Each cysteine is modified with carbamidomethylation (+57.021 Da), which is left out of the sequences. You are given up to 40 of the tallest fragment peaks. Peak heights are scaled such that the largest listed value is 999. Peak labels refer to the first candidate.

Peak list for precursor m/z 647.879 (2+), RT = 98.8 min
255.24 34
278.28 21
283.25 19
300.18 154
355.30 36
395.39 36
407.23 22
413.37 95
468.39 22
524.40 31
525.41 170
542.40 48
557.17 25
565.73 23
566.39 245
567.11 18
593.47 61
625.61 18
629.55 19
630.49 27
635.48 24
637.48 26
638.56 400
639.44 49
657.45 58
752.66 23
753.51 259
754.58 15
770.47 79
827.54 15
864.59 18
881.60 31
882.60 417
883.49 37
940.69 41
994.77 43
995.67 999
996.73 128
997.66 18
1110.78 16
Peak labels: [(355.30, "y3"), (468.39, "y4"), (638.56, "y6"), (753.51, "y7"), (882.60, "y8"), (995.67, "y9"), (566.39, "y10(2+)"), (300.18, "b2"), (413.37, "b3"), (542.40, "b4"), (657.45, "b5"), (770.47, "b6"), (827.54, "b7"), (940.69, "b8"), (997.66, "b9"), (1110.78, "b10"), (864.59, "y8-H2O"), (283.25, "b2-NH3"), (395.39, "b3-H2O"), (524.40, "b4-H2O"), (525.41, "y5 or b4-NH3"), (754.58, "y7 13C"), (883.49, "y8 13C"), (996.73, "y9 13C")]
Ranked matches:
1. YK[+8.0142]LEDLGLGLR[+10.0083]: near certain, 99%
Mods: a heavy SILAC label on K2 and a heavy SILAC label on R11; Calculated monoisotopic mass: 1293.7412 Da; Bond coverage: 10 of 10; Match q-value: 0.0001; Protein: DNA-directed RNA polymerase subunit alpha (rpoA, A6QJ66); Protein positions: 301-311; Neutral mass: 1293.743 Da; Order taken from the database: none

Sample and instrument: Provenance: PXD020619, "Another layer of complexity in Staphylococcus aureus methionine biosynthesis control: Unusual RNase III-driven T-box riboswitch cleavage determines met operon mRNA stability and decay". Sample source (organism): Staphylococcus aureus subsp. aureus str. Newman. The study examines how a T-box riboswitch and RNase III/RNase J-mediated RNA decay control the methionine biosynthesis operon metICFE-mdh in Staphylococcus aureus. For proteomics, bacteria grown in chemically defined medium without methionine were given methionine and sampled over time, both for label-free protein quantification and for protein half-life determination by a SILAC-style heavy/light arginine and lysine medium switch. The proteins had been digested by trypsin. Frag. method: CID. MS2 resolution: low (0.5 m/z tolerance).